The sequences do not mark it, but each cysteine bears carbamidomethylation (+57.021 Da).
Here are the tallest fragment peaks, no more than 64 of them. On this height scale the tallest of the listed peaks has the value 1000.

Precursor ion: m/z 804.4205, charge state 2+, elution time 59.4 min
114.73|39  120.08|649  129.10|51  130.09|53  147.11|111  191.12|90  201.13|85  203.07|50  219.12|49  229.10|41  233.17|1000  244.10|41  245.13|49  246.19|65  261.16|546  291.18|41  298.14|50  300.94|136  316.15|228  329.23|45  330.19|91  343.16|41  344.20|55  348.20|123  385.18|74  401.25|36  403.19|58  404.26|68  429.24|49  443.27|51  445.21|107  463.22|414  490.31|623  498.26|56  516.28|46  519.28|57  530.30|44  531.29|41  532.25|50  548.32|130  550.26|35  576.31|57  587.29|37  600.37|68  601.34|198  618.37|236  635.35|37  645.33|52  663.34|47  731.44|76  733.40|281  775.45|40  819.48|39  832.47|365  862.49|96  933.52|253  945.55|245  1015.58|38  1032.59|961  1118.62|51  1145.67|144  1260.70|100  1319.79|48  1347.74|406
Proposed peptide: AFNNEVAMLVDGVTK
Assignment confidence: 98%
Mods: none | Elemental formula: C70H114N18O23S | Theoretical neutral mass: 1606.8025 Da | Precursor error: +14.9 ppm | Explained intensity: 27% | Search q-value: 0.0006
Peak annotations: 147.11 [y1] | 404.26 [y4] | 519.28 [y5] | 731.44 [y7] | 862.49 [y8] | 933.52 [y9] | 1032.59 [y10] | 219.12 [b2] | 129.10 [y1-H2O] | 130.09 [y1-NH3] | 329.23 [y3-H2O] | 191.12 [a2] | 343.16 [int(NEV)] | 120.08 [imm(F)]
Probably co-isolated: FLSDISLVDQPFVK (2+, m/z 804.45): 246.19 [y2] | 261.16 [b2] | 348.20 [b3] | 463.22 [b4] | 490.31 [y4] | 576.31 [b5] | 618.37 [y5] | 663.34 [b6] | 733.40 [y6] | 832.47 [y7] | 945.55 [y8] | 1145.67 [y10] | 1260.70 [y11] | 1347.74 [y12]

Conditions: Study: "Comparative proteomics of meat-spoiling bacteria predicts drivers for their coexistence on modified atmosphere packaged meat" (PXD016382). Experimental condition: material: bacterial cells; medium: meat simulation medium; time: exponential growth phase. The peptides come from proteins digested with trypsin. Instrument: Q Exactive HF-X, HCD.